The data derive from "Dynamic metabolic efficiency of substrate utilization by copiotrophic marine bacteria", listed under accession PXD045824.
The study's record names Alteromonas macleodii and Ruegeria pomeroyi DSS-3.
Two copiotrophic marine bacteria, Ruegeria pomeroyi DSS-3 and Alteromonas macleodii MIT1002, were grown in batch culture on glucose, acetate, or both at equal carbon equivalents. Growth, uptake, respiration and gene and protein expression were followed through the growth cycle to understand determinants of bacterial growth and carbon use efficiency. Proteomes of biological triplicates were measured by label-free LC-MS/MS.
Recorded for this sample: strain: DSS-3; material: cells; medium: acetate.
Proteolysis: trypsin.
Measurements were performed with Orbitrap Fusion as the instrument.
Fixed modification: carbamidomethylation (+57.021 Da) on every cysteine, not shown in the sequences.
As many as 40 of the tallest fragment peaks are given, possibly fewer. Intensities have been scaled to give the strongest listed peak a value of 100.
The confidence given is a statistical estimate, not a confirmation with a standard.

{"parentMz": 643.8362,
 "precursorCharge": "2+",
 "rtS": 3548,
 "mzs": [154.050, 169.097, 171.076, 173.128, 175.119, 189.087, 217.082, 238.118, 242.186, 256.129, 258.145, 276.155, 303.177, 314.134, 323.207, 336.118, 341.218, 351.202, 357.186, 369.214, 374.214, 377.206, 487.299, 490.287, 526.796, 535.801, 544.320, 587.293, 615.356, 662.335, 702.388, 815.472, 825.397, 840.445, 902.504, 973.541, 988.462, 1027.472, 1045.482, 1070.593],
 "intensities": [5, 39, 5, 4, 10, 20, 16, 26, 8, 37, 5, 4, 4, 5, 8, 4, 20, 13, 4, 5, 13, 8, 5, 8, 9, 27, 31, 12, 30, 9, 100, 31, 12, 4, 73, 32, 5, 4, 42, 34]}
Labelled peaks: 169.10 int PA; 175.12 y1; 189.09 a2; 217.08 b2; 238.12 int PAS-H2O; 256.13 int PAS; 303.18 y2; 314.13 b3; 357.19 y3-NH3; 369.21 int PASI; 374.21 y3; 487.30 y4; 526.80 y11-H2O++; 535.80 y11++; 544.32 y5; 615.36 y6; 702.39 y7; 815.47 y8; 902.50 y9; 973.54 y10; 1070.59 y11
Putative peptide: SEPASISAGIAQR (very strong, 99%)
Share of listed intensity explained: 75%; Bond coverage: 11 of 12; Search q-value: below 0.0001; Precursor neutral mass: 1285.658 Da